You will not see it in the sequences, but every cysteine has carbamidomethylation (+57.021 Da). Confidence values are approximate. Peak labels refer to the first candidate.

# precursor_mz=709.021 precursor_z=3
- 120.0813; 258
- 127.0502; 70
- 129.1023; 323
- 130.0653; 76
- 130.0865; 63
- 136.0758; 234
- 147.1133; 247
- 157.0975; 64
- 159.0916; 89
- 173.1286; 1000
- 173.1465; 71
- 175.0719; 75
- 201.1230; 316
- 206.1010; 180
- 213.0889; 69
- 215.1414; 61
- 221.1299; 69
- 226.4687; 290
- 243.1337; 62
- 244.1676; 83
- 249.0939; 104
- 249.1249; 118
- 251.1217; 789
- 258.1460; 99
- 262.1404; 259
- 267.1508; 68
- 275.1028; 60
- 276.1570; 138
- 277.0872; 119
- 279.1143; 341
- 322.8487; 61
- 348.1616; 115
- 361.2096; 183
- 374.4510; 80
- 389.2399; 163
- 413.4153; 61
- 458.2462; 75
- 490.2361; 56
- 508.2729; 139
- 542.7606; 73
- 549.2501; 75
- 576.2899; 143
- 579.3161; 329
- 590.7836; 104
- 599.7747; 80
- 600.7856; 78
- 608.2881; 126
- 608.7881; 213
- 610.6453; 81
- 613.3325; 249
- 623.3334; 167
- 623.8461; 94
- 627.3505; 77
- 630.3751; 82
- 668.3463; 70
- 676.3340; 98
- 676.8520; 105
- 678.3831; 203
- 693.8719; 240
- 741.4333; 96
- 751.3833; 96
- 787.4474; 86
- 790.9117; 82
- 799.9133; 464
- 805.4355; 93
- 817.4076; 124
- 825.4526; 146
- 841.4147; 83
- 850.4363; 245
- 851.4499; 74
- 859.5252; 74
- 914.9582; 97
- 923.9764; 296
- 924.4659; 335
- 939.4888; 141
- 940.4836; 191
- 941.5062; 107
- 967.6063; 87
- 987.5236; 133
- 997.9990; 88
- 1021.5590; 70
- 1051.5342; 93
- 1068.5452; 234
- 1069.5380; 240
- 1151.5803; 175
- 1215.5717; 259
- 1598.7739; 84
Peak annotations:
147.1133  y1
276.1570  y2
389.2399  y3
630.3751  y6
579.3161  y10(2+)
693.8719  y13(2+)
751.3833  y14(2+)
799.9133  y15(2+)
850.4363  y16(2+)
923.9764  y17(2+)
279.1143  b2
129.1023  y1-H2O
130.0865  y1-NH3
258.1460  y2-H2O
790.9117  y15-H2O(2+)
841.4147  y16-H2O(2+)
914.9582  y17-H2O(2+)
251.1217  a2
120.0813  imm. F
136.0758  imm. Y
Candidates:
1. MFFTPDTGAHYVQGAILEK (99%)
Mods: none; Elemental formula: C98H145N23O28S; Calculated monoisotopic mass: 2124.0350 Da
Likely co-fragmented peptide: TVM(+15.99)ENFVAFVDK/2 at m/z 708.35, with b2 201.1230, y2 262.1404, b3 348.1616, y3 361.2096, y4 508.2729, y6 678.3831, y7 825.4526, y8 939.4888, y10 1215.5717

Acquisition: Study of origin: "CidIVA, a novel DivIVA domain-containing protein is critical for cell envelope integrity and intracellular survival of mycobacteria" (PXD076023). The study examines the function of DivIVA-domain proteins of Mycobacterium smegmatis, here the interaction partners of Msm5083 in lipid biogenesis. Anti-FLAG immunoprecipitates from a strain expressing 3XFLAG-tagged Msm5083 and from a control strain carrying the empty 3XFLAG vector, both grown 12 h, were compared in four biological replicates each. The sample: organism: Mycobacterium smegmatis; material: cell lysate immunoprecipitate; treatment: anti-FLAG pull-down; time: 12 h growth. Digestion enzyme: trypsin. The instrument in this experiment was orbitrap; ions were fragmented by HCD.